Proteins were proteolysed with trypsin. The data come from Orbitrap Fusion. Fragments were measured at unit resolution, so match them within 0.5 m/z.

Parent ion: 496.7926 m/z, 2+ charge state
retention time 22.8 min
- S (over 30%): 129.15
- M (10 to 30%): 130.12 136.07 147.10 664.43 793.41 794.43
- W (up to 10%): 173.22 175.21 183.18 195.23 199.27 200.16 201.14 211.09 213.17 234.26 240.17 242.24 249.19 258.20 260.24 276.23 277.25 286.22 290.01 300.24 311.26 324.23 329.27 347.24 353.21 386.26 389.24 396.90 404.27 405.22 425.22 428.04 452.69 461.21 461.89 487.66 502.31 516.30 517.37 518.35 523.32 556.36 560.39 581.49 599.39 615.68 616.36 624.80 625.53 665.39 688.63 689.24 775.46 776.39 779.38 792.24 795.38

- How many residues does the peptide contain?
  The peptide is 9 residues long.

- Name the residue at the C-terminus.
  That is lysine (K).

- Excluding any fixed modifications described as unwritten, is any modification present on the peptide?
  No, nothing to report.

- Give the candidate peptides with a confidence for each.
  * AKEFLGSLK: 0.99

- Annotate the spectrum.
  129.15 → y1-H2O
793.41 → y7
147.10 → y1
664.43 → y6
794.43 → y7 M+1
200.16 → b2
404.27 → y4
517.37 → y5
183.18 → b2-NH3
775.46 → y7-H2O
260.24 → y2
665.39 → y6 M+1
405.22 → y4 M+1
518.35 → y5 M+1
347.24 → y3
311.26 → b3-H2O
242.24 → y2-H2O
386.26 → y4-H2O

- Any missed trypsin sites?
  1 missed, following K2.

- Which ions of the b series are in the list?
  b2.

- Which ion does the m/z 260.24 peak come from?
  Ion y2 is the peak at m/z 260.24: the last 2 residues (LK), charge 1+.